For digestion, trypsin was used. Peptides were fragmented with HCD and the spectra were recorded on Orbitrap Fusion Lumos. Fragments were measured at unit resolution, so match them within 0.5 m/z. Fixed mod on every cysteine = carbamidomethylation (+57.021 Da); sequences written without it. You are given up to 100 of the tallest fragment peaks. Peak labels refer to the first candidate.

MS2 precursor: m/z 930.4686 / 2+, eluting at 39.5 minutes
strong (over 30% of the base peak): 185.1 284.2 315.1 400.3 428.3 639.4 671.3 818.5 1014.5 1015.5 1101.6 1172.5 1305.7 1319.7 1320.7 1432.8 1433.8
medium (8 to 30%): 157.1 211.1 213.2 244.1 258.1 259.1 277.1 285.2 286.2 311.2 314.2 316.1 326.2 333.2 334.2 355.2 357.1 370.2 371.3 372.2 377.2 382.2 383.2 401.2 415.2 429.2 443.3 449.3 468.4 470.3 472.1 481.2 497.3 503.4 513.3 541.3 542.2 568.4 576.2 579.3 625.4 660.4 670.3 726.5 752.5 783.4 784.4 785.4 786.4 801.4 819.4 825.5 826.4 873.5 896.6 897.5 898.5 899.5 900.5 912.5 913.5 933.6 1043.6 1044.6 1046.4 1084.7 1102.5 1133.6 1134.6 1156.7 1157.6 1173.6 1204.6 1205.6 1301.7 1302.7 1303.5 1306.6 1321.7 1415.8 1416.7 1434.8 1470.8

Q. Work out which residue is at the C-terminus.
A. N, asparagine.

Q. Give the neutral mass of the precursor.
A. The calculation (m/z − 1.00728) × 2 returns 1858.923 Da.

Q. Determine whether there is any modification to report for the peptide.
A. No, there is none to report.

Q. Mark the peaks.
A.
- 277.1: y3
- 818.5: y8
- 1014.5: y10
- 1101.6: y11
- 1172.5: y12
- 1319.7: y13
- 1432.8: y14
- 258.1: b3
- 315.1: b4
- 428.3: b5
- 541.3: b6
- 1470.8: b15
- 801.4: y8-NH3
- 899.5: y9-H2O
- 1302.7: y13-NH3
- 670.3: b7-H2O
- 400.3: a5
- 513.3: a6
- 660.4: a7 or y13(2+)
- 429.2: b5 isotope
- 819.4: y8 isotope
- 1102.5: y11 isotope
- 1173.6: y12 isotope
- 1303.5: y13-NH3 isotope
- 1320.7: y13 isotope
- 1433.8: y14 isotope

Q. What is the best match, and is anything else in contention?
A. AADGIIFASPVHFSGISGN
Conf.: confident
Other contenders: none close

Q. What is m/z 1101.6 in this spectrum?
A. At m/z 1101.6: y11, corresponding to the last 11 residues (SPVHFSGISGN), charge 1+.

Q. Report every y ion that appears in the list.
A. y3, y8, y10, y11, y12, y13 and y14.